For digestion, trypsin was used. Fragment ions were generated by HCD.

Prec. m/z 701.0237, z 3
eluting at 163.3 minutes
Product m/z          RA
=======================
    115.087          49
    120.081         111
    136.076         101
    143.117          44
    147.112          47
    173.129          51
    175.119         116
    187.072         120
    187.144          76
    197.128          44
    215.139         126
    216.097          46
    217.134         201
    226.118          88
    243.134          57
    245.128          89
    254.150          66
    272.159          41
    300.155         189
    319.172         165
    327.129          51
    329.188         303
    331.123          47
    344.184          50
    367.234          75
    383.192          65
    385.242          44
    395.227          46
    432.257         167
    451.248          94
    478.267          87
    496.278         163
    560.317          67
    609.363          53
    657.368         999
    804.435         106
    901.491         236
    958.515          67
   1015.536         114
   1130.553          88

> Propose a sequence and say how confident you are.
EGIITIESQDGGPFPQLGSR, 99%

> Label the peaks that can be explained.
175.119 y(1), 319.172 y(3), 432.257 y(4), 560.317 y(5), 657.368 y(6), 329.188 y(6)²⁺, 804.435 y(7), 901.491 y(8), 451.248 y(8)²⁺, 958.515 y(9), 1015.536 y(10), 1130.553 y(11), 187.072 b(2), 300.155 b(3), 245.128 y(2)-NH3, 395.227 b(4)-H2O, 496.278 b(5)-H2O, 609.363 b(6)-H2O, 272.159 a(3), 187.144 IT-CO internal, 197.128 IT-H2O internal, 215.139 IT internal, 216.097 SQ internal, 226.118 PQ internal, 243.134 IE internal, 327.129 DGGP internal, 331.123 SQD internal, 344.184 TIE internal, 385.242 GIIT internal, 120.081 Imm-F

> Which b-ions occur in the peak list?
b2 and b3.

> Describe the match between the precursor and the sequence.
Against the calculated m/z of 701.0235, the error is +0.2 ppm.

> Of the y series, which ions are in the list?
y1, y3, y4, y5, y6, y7, y8, y9, y10 and y11.